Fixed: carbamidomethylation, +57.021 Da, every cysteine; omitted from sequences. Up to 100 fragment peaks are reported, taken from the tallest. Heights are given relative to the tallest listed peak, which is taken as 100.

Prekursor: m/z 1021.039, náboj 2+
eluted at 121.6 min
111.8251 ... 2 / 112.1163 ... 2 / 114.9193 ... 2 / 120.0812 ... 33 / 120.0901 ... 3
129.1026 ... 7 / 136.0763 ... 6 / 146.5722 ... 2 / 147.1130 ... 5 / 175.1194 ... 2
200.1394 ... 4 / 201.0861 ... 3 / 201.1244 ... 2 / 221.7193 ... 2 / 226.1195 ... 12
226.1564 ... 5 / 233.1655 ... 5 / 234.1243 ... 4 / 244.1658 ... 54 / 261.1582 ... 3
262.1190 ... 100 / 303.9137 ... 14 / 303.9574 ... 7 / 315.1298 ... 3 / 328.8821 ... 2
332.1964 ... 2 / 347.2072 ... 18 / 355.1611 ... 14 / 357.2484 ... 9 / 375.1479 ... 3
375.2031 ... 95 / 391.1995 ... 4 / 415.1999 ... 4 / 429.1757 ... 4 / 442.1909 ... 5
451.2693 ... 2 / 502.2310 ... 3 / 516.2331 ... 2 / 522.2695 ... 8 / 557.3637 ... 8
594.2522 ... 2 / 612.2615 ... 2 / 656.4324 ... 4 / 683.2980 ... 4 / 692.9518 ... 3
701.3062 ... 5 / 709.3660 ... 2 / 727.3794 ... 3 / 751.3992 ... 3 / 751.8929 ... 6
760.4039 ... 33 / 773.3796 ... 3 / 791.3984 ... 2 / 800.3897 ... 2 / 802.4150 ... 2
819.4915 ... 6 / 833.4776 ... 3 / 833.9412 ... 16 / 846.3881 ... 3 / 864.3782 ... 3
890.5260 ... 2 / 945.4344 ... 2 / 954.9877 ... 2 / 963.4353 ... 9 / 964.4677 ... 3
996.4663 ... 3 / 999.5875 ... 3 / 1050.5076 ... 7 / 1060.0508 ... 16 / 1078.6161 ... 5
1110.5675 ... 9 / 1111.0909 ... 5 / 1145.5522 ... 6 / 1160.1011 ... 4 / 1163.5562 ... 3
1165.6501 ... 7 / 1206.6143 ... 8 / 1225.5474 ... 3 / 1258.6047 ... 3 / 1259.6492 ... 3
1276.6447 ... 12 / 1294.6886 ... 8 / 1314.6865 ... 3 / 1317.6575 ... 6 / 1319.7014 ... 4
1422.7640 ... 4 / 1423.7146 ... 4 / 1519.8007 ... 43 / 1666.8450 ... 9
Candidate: (+43.01)-AFIFPQESSTAYVSLIPK
Conf.: 85%
Lower-ranked matches: another sequence or form, probability 15%
Modifications: carbamylation on the N-terminus
Formula: C96H145N21O28
Cleavages seen: 15 of 17
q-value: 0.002
Identified fragments: y1 (147.1130); y2 (244.1658); y3 (357.2484); y5 (557.3637); y6 (656.4324); y7 (819.4915); y8 (890.5260); y10 (1078.6161); y11 (1165.6501); y12 (1294.6886); y13 (1422.7640); y14 (1519.8007); y14++ (760.4039); y15 (1666.8450); y15++ (833.9412); b2 (262.1190); b3 (375.2031); b4 (522.2695); b9 (1050.5076); y1-H2O (129.1026); y2-H2O (226.1564); y14-H2O++ (751.3992); y14-NH3++ (751.8929); b8-H2O (945.4344); a2 (234.1243); a3 (347.2072); int SL (201.1244); int PQ (226.1195); int FI-CO (233.1655); int FI (261.1582); int PQE (355.1611); int PQES (442.1909); int FPQE (502.2310); imm. F (120.0812); imm. Y (136.0763)

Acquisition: Sample organism: Mus musculus. Sample conditions: genotype: wild type; health: healthy. Digestion: trypsin. Recorded with HCD fragmentation (instrument: Q Exactive HF-X).